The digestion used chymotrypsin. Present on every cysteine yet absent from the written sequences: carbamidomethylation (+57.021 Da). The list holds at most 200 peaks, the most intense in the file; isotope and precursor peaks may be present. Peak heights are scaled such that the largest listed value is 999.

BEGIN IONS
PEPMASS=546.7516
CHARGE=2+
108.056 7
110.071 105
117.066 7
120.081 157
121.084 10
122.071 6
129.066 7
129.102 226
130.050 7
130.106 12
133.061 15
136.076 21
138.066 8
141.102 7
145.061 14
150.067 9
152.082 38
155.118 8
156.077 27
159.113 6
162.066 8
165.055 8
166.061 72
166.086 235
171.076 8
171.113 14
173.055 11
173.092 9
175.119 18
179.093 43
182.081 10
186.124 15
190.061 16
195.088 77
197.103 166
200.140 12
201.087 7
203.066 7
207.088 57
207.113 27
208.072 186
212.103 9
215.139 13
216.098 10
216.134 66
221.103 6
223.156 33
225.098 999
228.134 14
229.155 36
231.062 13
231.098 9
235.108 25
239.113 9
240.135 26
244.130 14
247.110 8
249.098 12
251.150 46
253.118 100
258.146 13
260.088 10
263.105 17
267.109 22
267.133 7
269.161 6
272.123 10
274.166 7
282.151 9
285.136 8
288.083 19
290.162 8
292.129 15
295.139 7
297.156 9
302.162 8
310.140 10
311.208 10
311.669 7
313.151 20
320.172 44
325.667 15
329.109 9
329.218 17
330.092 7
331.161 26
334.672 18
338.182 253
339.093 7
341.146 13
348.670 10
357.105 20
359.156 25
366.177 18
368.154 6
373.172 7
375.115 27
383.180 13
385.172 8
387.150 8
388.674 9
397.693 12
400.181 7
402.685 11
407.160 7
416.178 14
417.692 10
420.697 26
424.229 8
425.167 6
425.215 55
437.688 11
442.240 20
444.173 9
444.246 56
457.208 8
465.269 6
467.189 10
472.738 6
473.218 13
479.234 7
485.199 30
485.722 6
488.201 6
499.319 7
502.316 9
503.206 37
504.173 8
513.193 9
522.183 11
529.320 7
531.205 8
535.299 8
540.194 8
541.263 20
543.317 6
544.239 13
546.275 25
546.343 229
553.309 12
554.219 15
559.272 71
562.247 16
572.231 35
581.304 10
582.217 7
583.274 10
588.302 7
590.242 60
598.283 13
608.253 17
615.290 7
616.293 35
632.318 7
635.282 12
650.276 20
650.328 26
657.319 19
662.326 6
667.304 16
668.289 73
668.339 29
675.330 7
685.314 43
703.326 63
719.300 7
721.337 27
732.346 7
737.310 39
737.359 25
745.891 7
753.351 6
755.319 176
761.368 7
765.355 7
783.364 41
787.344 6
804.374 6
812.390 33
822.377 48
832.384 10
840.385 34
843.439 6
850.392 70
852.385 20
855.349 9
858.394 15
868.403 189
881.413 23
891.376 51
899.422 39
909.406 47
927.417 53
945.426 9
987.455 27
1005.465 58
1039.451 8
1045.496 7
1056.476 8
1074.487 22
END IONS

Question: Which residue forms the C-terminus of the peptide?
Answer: Phenylalanine, written F.

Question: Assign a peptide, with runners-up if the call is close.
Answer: SHLSKDDGSF
Conf.: 0.99

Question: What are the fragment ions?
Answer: 166.09 -> y1; 253.12 -> y2; 310.14 -> y3; 425.17 -> y4; 540.19 -> y5; 668.29 -> y6; 755.32 -> y7; 868.40 -> y8; 1005.47 -> y9; 225.10 -> b2; 338.18 -> b3; 425.22 -> b4; 553.31 -> b5; 668.34 -> b6; 334.67 -> b6++; 783.36 -> b7; 840.39 -> b8; 420.70 -> b8++; 927.42 -> b9; 235.11 -> y2-H2O; 292.13 -> y3-H2O; 407.16 -> y4-H2O; 522.18 -> y5-H2O; 650.28 -> y6-H2O; 737.31 -> y7-H2O; 850.39 -> y8-H2O; 987.46 -> y9-H2O; 207.09 -> b2-H2O; 320.17 -> b3-H2O; 535.30 -> b5-H2O; 650.33 -> b6-H2O; 325.67 -> b6-H2O++; 765.36 -> b7-H2O; 383.18 -> b7-H2O++; 822.38 -> b8-H2O; 909.41 -> b9-H2O; 197.10 -> a2; 812.39 -> a8; 899.42 -> a9; 117.07 -> int GS-CO; 145.06 -> int GS; 173.06 -> int DG; 203.07 -> int DD-CO; 216.13 -> int SK; 223.16 -> int HL-CO; 231.06 -> int DD; 244.13 -> int KD; 251.15 -> int HL; 260.09 -> int DGS; 288.08 -> int DDG; 311.21 -> int LSK-H2O; 313.15 -> int SKD-H2O; 329.22 -> int LSK; 331.16 -> int SKD; 359.16 -> int KDD; 375.12 -> int DDGS; 416.18 -> int KDDG; 444.25 -> int LSKD; 110.07 -> imm. H; 120.08 -> imm. F; 121.08 -> imm. F isotope

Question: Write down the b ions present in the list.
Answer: b2, b3, b4, b5, b6, b7, b8 and b9.

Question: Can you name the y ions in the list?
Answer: y1, y2, y3, y4, y5, y6, y7, y8 and y9.